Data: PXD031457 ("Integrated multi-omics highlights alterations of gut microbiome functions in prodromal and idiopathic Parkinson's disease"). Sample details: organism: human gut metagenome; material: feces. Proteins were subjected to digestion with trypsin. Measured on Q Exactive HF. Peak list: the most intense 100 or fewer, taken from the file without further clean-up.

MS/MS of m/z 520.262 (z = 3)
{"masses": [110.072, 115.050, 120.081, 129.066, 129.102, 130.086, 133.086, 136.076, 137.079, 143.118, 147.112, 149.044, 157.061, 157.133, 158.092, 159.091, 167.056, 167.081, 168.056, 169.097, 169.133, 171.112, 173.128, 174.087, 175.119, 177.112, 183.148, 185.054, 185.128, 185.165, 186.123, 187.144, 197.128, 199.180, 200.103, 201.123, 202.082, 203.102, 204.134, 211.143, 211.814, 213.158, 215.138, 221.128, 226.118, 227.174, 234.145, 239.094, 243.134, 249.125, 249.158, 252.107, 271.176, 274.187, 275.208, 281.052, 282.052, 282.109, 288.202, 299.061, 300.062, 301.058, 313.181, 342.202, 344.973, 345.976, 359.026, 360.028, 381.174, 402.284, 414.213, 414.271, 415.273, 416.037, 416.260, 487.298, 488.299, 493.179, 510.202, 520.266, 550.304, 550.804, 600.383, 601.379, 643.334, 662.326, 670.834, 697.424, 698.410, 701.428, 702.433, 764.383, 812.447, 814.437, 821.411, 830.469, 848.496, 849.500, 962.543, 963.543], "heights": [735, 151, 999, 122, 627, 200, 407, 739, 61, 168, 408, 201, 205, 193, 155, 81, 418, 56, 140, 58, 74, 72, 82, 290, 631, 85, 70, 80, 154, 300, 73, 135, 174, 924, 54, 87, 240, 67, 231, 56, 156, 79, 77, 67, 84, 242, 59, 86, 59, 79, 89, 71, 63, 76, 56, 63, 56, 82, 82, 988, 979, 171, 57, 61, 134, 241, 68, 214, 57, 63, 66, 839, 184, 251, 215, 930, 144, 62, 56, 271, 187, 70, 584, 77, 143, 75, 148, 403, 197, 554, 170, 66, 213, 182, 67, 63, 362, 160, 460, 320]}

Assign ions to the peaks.
175.119 y1 | 288.202 y2 | 416.260 y3 | 487.298 y4 | 600.383 y5 | 701.428 y6 | 848.496 y7 | 962.543 y8 | 550.304 y9++ | 202.082 b2 | 158.092 y1-NH3 | 271.176 y2-NH3 | 670.834 y12-NH3++ | 185.054 b2-NH3 | 174.087 a2 | 520.266 prec+++ | 313.181 int. IAQ | 110.072 Imm-H | 120.081 Imm-F | 488.299 y4 isotope | 550.804 y9++ isotope | 601.379 y5 isotope | 702.433 y6 isotope | 849.500 y7 isotope | 963.543 y8 isotope

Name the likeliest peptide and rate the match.
NSNGSHNFTIAQLR [secure]